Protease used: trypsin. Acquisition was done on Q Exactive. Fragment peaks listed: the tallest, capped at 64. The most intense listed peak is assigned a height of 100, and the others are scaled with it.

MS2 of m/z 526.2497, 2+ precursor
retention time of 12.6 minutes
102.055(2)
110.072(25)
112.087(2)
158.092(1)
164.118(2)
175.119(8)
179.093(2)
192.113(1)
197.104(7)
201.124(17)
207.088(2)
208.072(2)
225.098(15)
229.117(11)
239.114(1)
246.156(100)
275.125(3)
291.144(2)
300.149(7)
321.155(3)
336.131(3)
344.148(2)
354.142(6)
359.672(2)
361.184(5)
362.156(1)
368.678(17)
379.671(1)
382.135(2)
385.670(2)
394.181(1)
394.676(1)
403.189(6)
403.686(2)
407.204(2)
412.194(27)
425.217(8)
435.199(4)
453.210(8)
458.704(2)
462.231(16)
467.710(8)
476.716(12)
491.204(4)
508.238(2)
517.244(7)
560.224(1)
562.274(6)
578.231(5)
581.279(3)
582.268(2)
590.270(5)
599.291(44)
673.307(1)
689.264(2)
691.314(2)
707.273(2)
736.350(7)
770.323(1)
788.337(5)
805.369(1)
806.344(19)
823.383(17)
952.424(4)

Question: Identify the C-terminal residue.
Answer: R = arginine.

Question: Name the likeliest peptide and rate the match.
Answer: VESHHTDAR
Assignment confidence: confident, 99%

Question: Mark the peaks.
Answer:
y2	246.156
y5	599.291
y7++	412.194
immonium H	110.072
b7	806.344
y7	823.383
y6++	368.678
a2	201.124
y4	462.231
internal SH	225.098
y8++	476.716
b2	229.117
b4	453.210
y1	175.119
a4	425.217
y8-H2O++	467.710
y5++	300.149
y6	736.350
internal SH-CO	197.104
precursor-H2O++	517.244
a5	562.274
internal ESH	354.142
y7-H2O++	403.189
b5	590.270
b7-H2O	788.337
y3	361.184
b4-H2O	435.199
y8	952.424
y5-H2O	581.279
internal HH	275.125
internal ESH-H2O	336.131
immonium E	102.055
y6-H2O++	359.672
y5-NH3	582.268
y5-H2O++	291.144
internal SHH-H2O	344.148
internal SH-H2O	207.088
immonium R-NH3	112.087
b6	691.314
internal HT	239.114
y7-H2O	805.369
internal SHH	362.156
b6-H2O	673.307
y1-NH3	158.092

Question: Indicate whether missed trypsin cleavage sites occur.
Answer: None were missed.

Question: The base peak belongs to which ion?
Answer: Identity of m/z 246.156: y2 - the last 2 residues (AR), charge 1+.

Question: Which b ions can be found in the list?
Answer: b2, b4, b5, b6 and b7.